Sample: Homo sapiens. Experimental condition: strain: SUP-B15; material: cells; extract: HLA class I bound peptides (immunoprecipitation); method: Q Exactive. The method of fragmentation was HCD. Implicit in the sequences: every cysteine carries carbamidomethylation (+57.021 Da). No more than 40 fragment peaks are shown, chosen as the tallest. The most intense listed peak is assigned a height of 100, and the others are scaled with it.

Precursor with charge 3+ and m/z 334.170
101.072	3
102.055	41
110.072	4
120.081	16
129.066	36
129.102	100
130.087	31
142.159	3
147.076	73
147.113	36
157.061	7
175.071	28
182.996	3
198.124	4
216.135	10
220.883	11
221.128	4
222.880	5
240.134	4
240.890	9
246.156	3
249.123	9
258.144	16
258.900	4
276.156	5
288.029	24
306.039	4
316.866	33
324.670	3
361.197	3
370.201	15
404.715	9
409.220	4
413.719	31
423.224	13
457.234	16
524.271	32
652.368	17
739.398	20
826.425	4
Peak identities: 102.055 = imm E | 120.081 = imm F | 129.102 = y1-H2O | 130.087 = y1-NH3 | 147.076 = a2 | 147.113 = y1 | 157.061 = b2-H2O | 175.071 = b2 | 198.124 = internal SK-H2O | 216.135 = internal SK | 221.128 = internal TF-CO | 249.123 = internal TF | 258.144 = y2-H2O | 276.156 = y2 | 361.197 = y6-H2O^2 | 370.201 = y6^2 | 404.715 = y7-H2O^2 | 413.719 = y7^2 | 423.224 = y3 | 457.234 = y8^2 | 524.271 = y4 | 652.368 = y5 | 739.398 = y6 | 826.425 = y7
Rank 1: SSSSKTFEK 0.99
Molecular formula: C42H69N11O17
Monoisotopic mass: 999.4873 Da
Share of listed intensity explained: 78%
Taxon: Homo sapiens
Order not shown by the fragments: none